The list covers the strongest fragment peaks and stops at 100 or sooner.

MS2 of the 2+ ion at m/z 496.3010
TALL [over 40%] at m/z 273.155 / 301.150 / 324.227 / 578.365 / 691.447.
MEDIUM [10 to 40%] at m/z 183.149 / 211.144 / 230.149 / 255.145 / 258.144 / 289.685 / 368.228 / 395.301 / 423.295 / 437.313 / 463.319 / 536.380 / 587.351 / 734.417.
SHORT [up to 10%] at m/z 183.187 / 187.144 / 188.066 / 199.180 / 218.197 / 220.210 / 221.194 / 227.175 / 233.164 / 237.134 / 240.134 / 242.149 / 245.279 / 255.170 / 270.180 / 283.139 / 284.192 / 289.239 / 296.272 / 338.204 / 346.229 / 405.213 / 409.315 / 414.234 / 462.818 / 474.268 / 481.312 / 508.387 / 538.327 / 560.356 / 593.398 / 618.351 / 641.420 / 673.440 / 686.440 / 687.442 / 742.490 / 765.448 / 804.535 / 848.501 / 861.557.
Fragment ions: y2 = 255.145; y3 = 368.228; y4 = 481.312; y5 = 578.365; y5 2+ = 289.685; y6 = 691.447; y6 2+ = 346.229; y7 = 804.535; y8 = 861.557; b2 = 188.066; b3 = 301.150; b4 = 414.234; y2-H2O = 237.134; b3-H2O = 283.139; a3 = 273.155; internal LP-CO = 183.149; internal IL-CO = 199.180; internal LP = 211.144; internal IL = 227.175; internal ILP = 324.227; internal PILV = 423.295; internal ILPI = 437.313
Peptide matches:
- (carb)-SGILPILVH - 0.99
Mods: carbamylation on the N-terminus | Molecular formula: C46H78N12O12 | Precursor error: +1.2 ppm | Share of listed intensity explained: 75% | Cleavages seen: 7 of 8 | From protein: Importin subunit alpha-3 (KPNA4, O00629) | Residues whose order the peaks leave open: V8-H9

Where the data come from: The sample material stems from Homo sapiens. Sample conditions: strain: BT-474; material: cultured breast cancer cells; extract: full proteome, hydrophilic strong anion exchange fractionation; fraction: 6. The fragmentation method was HCD.